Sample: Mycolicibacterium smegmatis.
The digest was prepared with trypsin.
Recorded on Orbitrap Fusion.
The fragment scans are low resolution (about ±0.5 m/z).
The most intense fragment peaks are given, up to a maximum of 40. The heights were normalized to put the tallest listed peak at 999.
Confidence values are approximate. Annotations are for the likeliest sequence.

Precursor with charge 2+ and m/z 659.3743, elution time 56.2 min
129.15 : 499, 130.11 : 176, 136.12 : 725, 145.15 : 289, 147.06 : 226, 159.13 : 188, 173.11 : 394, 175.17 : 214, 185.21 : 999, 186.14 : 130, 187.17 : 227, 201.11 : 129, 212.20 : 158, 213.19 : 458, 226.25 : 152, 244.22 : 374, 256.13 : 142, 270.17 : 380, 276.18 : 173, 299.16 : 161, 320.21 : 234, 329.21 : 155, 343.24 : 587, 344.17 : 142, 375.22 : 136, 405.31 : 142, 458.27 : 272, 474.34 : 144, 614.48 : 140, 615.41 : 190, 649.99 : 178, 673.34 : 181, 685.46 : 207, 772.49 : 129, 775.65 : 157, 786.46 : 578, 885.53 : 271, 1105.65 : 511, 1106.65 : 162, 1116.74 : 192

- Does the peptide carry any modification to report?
  None to report.

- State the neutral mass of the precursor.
  Take the m/z, subtract 1.00728, multiply what remains by 2, and you get 1316.734 Da.

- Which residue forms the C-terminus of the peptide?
  Lysine, K.

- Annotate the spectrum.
  129.15	y1-H2O
136.12	immonium Y
147.06	y1
185.21	a2
213.19	b2
270.17	b3
343.24	y3
405.31	a4
458.27	y4
615.41	b6-H2O
685.46	y7
786.46	y8
885.53	y9
1105.65	y11
1106.65	y11 M+1

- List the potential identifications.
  {"LVGYVTGAVDPVK": "secure"}